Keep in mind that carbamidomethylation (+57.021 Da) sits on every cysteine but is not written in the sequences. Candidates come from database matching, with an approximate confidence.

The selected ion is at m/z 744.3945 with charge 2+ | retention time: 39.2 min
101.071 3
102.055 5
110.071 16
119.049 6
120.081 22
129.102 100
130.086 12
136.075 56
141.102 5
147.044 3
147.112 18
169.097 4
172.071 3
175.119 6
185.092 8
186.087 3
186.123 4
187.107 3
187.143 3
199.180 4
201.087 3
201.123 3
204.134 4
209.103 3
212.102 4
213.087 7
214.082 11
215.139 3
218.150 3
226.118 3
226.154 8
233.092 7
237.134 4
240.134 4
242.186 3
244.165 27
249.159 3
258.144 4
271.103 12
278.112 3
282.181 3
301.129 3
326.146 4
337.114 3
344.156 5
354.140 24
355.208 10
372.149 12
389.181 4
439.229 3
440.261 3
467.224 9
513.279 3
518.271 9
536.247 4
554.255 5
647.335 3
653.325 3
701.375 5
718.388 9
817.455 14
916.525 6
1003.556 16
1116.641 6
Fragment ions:
101.07 imm Q
110.07 imm H
129.10 y1-H2O+
130.09 y1-NH3+
136.08 imm Y
147.11 y1+
169.10 internal SV-H2O
186.09 a2+
187.11 internal SV
187.14 internal TL-CO
201.12 y2-NH3+
209.10 internal HA
214.08 b2+
215.14 internal TL
218.15 y2+
271.10 b3+
301.13 internal YH
344.16 a4+
354.14 b4-H2O+
355.21 y3+
372.15 b4+
467.22 b5-H2O+
518.27 y4+
554.26 b6-H2O+
653.33 b7-H2O+
718.39 y6+
817.46 y7+
916.53 y8+
1003.56 y9+
1116.64 y10+
Shortlist:
1) [Formyl]-GQGTLSVVTVYHAK (fairly confident, 90%)
PTMs: formylation on the N-terminus | Molecular formula: C66H106N18O21 | Monoisotopic mass: 1486.7780 Da | Intensity explained: 68% | Backbone bonds with an ion: 11 of 13 | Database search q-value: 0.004 | Species: Bos taurus

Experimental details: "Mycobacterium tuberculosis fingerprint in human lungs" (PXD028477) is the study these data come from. Species in the dataset: Homo sapiens and Mycobacterium tuberculosis H37Rv. The sample: material: exhaled breath condensate; extract: total protein, trypsin digest. Enzyme: trypsin. Measurements were performed with Q Exactive HF-X as the instrument.